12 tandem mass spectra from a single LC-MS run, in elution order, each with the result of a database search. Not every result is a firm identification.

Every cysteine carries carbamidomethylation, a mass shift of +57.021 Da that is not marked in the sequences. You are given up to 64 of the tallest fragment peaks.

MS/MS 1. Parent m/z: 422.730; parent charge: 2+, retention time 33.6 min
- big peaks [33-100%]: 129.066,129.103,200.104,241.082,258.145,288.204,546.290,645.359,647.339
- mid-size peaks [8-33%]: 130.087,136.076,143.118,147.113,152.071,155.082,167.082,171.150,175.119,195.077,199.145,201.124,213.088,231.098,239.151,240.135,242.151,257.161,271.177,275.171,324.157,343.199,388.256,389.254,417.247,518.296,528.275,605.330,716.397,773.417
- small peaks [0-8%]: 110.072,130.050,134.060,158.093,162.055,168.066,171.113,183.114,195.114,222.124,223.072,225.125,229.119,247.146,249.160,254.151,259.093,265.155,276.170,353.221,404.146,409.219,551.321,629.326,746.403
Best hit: AGAVEQ[Deamidated]LR
Confidence: secure, 99%
PTMs: deamidation on Q6
Bonds covered: 7 of 7
Protein: Signal recognition particle receptor subunit alpha (SRPRA, P08240)
Taxon: Homo sapiens
Fragment annotation: 129.066: b2, 158.093: y1-NH3, 175.119: y1, 200.104: b3, 271.177: y2-NH3, 288.204: y2, 417.247: y3, 528.275: y4-H2O, 546.290: y4, 645.359: y5, 716.397: y6, 773.417: y7

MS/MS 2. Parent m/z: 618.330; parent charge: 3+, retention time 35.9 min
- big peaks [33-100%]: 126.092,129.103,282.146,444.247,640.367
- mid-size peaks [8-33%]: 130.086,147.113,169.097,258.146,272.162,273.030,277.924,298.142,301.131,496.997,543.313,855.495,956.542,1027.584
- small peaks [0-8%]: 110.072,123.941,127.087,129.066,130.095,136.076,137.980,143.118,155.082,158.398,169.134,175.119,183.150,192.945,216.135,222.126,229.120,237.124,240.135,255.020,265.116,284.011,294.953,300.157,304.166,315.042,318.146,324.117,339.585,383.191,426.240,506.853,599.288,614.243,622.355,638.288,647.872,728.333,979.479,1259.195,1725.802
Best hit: [Acetyl]-KEGSDGPLATSKPVPAEK
Confidence: secure, 99%
PTMs: acetylation on the N-terminus
Bonds covered: 9 of 17
Protein: Signal recognition particle receptor subunit alpha (SRPRA, P08240)
Taxon: Homo sapiens
Fragment annotation: 127.087: int(GP-CO), 129.103: y1-H2O, 130.086: y1-NH3, 143.118: a1, 147.113: y1, 155.082: int(GP), 169.097: int(PA), 216.135: int(SK), 258.146: y2-H2O, 272.162: y5++, 282.146: b2-H2O, 298.142: int(PAE), 300.157: b2, 383.191: int(DGPL), 426.240: y4-H2O, 444.247: y4, 543.313: y5, 622.355: y6-H2O, 640.367: y6, 647.872: y13++, 855.495: y8, 956.542: y9, 1027.584: y10

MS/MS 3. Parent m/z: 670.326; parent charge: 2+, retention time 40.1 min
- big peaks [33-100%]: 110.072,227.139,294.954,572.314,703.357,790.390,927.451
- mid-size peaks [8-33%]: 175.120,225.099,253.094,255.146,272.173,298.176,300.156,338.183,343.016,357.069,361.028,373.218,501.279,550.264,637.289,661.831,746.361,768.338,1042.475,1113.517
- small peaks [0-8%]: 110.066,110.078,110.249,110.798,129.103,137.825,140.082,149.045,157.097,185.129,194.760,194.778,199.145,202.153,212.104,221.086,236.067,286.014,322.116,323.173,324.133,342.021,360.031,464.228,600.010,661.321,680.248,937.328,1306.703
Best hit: [Acetyl]-ALADHSMAQTPR
Confidence: secure, 99%
PTMs: acetylation on the N-terminus
Bonds covered: 10 of 11
Protein: Signal recognition particle receptor subunit alpha (SRPRA, P08240)
Taxon: Homo sapiens
Fragment annotation: 110.072: immonium H, 175.120: y1, 185.129: int(LA), 199.145: a2, 225.099: int(HS), 227.139: b2, 253.094: int(DH), 255.146: y2-NH3, 272.173: y2, 298.176: b3, 300.156: int(LAD), 324.133: int(ADH), 373.218: y3, 464.228: y8++, 501.279: y4, 550.264: b5, 572.314: y5, 637.289: b6, 661.321: prec-H2O++, 703.357: y6, 768.338: b7, 790.390: y7, 927.451: y8, 1042.475: y9, 1113.517: y10

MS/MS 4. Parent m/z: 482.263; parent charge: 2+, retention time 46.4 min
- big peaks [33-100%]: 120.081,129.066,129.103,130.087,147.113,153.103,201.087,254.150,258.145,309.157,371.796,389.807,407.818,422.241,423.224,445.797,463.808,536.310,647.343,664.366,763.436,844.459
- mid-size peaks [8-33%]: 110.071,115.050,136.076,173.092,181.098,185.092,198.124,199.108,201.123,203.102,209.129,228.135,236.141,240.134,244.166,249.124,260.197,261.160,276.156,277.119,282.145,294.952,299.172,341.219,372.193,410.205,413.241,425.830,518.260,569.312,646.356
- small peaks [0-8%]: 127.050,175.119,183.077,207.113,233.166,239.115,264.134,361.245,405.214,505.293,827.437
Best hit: [Acetyl]-SAVQLFEK
Confidence: secure, 99%
PTMs: acetylation on the N-terminus
Bonds covered: 6 of 7
Protein: Choline/ethanolaminephosphotransferase 1 (CEPT1, Q9Y6K0)
Taxon: Homo sapiens
Fragment annotation: 120.081: immonium F, 129.103: y1-H2O, 130.087: y1-NH3, 147.113: y1, 173.092: a2, 183.077: b2-H2O, 201.087: b2, 258.145: y2-H2O, 276.156: y2, 282.145: b3-H2O, 299.172: int(AVQ), 341.219: int(VQL), 405.214: y3-H2O, 410.205: b4-H2O, 423.224: y3, 518.260: int(QLFE), 536.310: y4, 646.356: y5-H2O, 647.343: y5-NH3, 664.366: y5, 763.436: y6

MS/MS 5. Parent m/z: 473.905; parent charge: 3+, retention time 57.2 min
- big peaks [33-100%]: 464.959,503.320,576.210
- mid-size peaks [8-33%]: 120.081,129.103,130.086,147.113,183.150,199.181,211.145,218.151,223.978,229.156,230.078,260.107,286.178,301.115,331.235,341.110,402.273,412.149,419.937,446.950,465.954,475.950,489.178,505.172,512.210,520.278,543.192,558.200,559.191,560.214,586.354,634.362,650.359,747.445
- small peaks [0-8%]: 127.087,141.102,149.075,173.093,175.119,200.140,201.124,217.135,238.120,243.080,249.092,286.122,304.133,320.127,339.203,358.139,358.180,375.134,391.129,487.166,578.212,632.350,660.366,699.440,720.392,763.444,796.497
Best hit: MQDNAPLM[Oxidation]TALAK
Confidence: probable, 90%
Lower-ranked matches: M[Oxidation]QDNAPLMTALAK, outside chance, 5%
Localization is not certain.
PTMs: oxidation on M8
Bonds covered: 11 of 12
Protein: Signal recognition particle receptor subunit alpha (SRPRA, P08240)
Taxon: Homo sapiens
Fragment annotation (top candidate): 129.103: y1-H2O, 130.086: y1-NH3, 147.113: y1, 200.140: y2-H2O, 201.124: y2-NH3, 218.151: y2, 243.080: b2-NH3, 260.107: b2, 286.178: int(TAL), 301.115: int(DNA), 320.127: int(M[Oxidation]TA), 331.235: y3, 358.139: int(QDN), 358.180: int(PLM[Oxidation]), 375.134: b3, 402.273: y4, 489.178: b4, 503.320: y5, 543.192: b5-NH3, 560.214: b5, 586.354: y6-CH4SO, 632.350: y6-H2O, 650.359: y6, 699.440: y7-CH4SO, 763.444: y7, 796.497: y8-CH4SO

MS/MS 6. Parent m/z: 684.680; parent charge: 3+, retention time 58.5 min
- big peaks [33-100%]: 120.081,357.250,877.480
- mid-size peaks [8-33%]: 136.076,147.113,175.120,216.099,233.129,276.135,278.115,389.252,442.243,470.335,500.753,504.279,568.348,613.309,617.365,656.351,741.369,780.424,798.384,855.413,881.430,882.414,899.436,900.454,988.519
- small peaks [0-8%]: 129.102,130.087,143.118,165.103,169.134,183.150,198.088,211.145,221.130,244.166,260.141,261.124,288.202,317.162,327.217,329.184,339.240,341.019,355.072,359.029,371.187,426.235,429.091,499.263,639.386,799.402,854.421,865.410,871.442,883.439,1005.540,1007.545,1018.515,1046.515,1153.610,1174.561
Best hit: RVADGGGAGGTFQPYLDTLR as its M+1 isotope
Confidence: probable, 90%
PTMs: none
Bonds covered: 15 of 19
Protein: Signal recognition particle receptor subunit beta (SRPRB, Q9Y5M8)
Taxon: Homo sapiens
Fragment annotation: 120.081: immonium F, 136.076: immonium Y, 175.120: y1, 198.088: int(GGT-H2O), 216.099: int(GGT), 233.129: int(PY-CO), 261.124: int(PY), 276.135: int(FQ), 288.202: y2, 327.217: b3, 371.187: b9++, 389.252: y3, 442.243: b4, 499.263: b5, 504.279: y4, 613.309: b7, 617.365: y5, 741.369: b9, 780.424: y6, 798.384: b10, 871.442: a11, 877.480: y7, 881.430: b11-H2O, 882.414: b18++, 899.436: b11, 988.519: y8-NH3, 1005.540: y8, 1018.515: a12, 1046.515: b12, 1174.561: b13

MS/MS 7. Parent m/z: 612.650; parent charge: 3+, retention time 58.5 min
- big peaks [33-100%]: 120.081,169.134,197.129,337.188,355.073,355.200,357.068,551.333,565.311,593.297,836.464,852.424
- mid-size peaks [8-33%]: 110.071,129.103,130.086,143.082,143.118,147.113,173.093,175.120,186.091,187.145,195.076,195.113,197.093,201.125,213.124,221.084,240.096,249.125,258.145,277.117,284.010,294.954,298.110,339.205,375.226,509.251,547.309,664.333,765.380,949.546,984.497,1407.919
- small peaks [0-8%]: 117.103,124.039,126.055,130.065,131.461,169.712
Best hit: VNTHGIFTISTASMVEK as its M+1 isotope
Confidence: probable, 90%
PTMs: none
Bonds covered: 7 of 16
Protein: Heat shock protein 105 kDa (HSPH1, Q92598)
Taxon: Homo sapiens
Fragment annotation: 110.071: immonium H, 120.081: immonium F, 129.103: y1-H2O, 130.086: y1-NH3, 147.113: y1, 197.093: b2-NH3, 258.145: y2-H2O, 375.226: y3, 509.251: b5, 593.297: y5, 664.333: y6, 765.380: y7, 852.424: y8

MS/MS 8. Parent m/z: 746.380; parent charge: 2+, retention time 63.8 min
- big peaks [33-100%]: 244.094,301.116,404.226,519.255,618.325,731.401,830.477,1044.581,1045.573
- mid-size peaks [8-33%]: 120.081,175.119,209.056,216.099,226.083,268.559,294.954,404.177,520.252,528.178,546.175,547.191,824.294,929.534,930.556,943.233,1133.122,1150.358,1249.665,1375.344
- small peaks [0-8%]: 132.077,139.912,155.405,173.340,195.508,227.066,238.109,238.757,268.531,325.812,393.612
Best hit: N[Deamidated]QGFDVVLVDTAGR
Confidence: uncertain, 60%
Lower-ranked matches: NQ[Deamidated]GFDVVLVDTAGR, uncertain, 40%
Localization is not certain.
Protein: Signal recognition particle receptor subunit alpha (SRPRA, P08240)
Taxon: Homo sapiens
Fragment annotation (top candidate): 120.081: immonium F, 175.119: y1, 216.099: a2, 226.083: b2-H2O, 227.066: b2-NH3, 244.094: b2, 301.116: b3, 404.226: y4, 519.255: y5, 546.175: b5-NH3, 618.325: y6, 731.401: y7, 830.477: y8, 929.534: y9, 1044.581: y10

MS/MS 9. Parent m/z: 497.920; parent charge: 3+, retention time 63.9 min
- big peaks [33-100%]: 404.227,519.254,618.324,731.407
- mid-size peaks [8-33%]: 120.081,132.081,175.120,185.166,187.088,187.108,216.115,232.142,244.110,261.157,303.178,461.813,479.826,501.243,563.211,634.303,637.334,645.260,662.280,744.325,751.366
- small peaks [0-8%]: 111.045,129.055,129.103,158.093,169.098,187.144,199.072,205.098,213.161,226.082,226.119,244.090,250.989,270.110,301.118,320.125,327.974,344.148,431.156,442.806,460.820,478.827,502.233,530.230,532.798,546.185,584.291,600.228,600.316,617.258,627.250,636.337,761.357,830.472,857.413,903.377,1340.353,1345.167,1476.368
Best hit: NQ[Deamidated]GFDVVLVDTAGR
Confidence: probable, 90%
Lower-ranked matches: N[Deamidated]QGFDVVLVDTAGR, outside chance, 10%
Localization is not certain.
PTMs: deamidation on Q2
Bonds covered: 10 of 13
Protein: Signal recognition particle receptor subunit alpha (SRPRA, P08240)
Taxon: Homo sapiens
Fragment annotation (top candidate): 120.081: immonium F, 158.093: y1-NH3, 175.120: y1, 185.166: int(VL-CO), 205.098: int(GF), 213.161: int(VL), 226.082: b2-H2O, 232.142: y2, 301.118: b3, 303.178: y3, 320.125: int(GFD), 404.227: y4, 431.156: b4-NH3, 501.243: y5-H2O, 502.233: y5-NH3, 519.254: y5, 546.185: b5-NH3, 563.211: b5, 600.316: y6-H2O, 618.324: y6, 645.260: b6-NH3, 662.280: b6, 731.407: y7, 744.325: b7-NH3, 761.357: b7, 830.472: y8, 857.413: b8-NH3

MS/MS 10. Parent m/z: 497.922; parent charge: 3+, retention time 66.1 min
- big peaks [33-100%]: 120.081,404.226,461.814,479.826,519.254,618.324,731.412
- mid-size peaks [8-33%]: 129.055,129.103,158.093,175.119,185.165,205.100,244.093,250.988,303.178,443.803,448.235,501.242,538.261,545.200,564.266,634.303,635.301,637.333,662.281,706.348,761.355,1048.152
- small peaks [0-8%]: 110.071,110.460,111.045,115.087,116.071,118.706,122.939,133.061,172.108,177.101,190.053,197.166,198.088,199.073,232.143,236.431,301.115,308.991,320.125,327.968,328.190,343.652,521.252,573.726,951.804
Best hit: N[Deamidated]QGFDVVLVDTAGR
Confidence: favoured, 75%
Lower-ranked matches: NQ[Deamidated]GFDVVLVDTAGR, outside chance, 25%
Localization is not certain.
Protein: Signal recognition particle receptor subunit alpha (SRPRA, P08240)
Taxon: Homo sapiens
Fragment annotation (top candidate): 120.081: immonium F, 158.093: y1-NH3, 175.119: y1, 232.143: y2, 244.093: b2, 301.115: b3, 303.178: y3, 320.125: int(GFD), 328.190: int(LVD), 404.226: y4, 501.242: y5-H2O, 519.254: y5, 545.200: b5-H2O, 618.324: y6, 662.281: b6, 731.412: y7, 761.355: b7

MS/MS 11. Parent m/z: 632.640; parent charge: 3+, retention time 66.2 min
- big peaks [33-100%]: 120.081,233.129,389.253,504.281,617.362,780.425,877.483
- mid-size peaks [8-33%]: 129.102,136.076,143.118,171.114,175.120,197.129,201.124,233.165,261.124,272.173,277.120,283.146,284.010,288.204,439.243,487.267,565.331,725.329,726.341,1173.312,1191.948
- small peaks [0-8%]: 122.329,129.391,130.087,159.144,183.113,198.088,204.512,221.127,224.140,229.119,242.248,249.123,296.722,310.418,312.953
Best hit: VADGGGAGGTFQ[Deamidated]PYLDTLR
Confidence: favoured, 70%
Lower-ranked matches: VADGGGAGGTFQPYLDTLR as its M+1 isotope, outside chance, 20%
The 1 Da shift has two readings: isotope or deamidation.
Protein: Signal recognition particle receptor subunit beta (SRPRB, Q9Y5M8)
Taxon: Homo sapiens
Fragment annotation (top candidate): 120.081: immonium F, 136.076: immonium Y, 143.118: a2, 171.114: b2, 175.120: y1, 201.124: int(LD-CO), 221.127: int(TF-CO), 229.119: int(LD), 233.129: int(PY-CO), 249.123: int(TF), 261.124: int(PY), 277.120: int(FQ[Deamidated]), 288.204: y2, 389.253: y3, 439.243: y7++, 504.281: y4, 617.362: y5, 725.329: b10-H2O, 780.425: y6, 877.483: y7

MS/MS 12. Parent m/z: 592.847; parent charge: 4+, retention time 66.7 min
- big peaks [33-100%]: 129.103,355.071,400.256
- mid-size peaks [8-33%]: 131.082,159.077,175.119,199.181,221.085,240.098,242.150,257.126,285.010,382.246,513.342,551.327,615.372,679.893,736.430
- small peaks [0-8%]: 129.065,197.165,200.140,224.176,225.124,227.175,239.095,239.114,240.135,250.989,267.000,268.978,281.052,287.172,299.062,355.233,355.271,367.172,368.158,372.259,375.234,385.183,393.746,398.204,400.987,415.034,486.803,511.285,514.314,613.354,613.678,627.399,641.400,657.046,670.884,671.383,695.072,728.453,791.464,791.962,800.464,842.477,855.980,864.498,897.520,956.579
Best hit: SAKLIQQQLEKELNTLRVTR
Confidence: secure, 99%
PTMs: none
Bonds covered: 14 of 19
Protein: Signal recognition particle receptor subunit beta (SRPRB, Q9Y5M8)
Taxon: Homo sapiens
Fragment annotation: 131.082: a2, 159.077: b2, 175.119: y1, 287.172: b3, 355.233: int(LIQ), 355.271: int(KLI), 372.259: a4, 375.234: y3, 382.246: b4-H2O, 385.183: int(QQQ), 400.256: b4, 486.803: y8++, 513.342: b5, 514.314: y4-NH3, 551.327: y9++, 613.354: b16+++, 615.372: y10++, 627.399: y5-NH3, 641.400: b6, 657.046: y16+++, 670.884: y11-H2O++, 671.383: y11-NH3++, 679.893: y11++, 736.430: y12++, 791.464: y13-H2O++, 791.962: y13-H2O++ isotope, 800.464: y13++, 855.980: y14-NH3++, 864.498: y14++, 897.520: b8

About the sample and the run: The biological material was derived from Homo sapiens. Protein cleavage by trypsin. The technique used to fragment the peptides was HCD.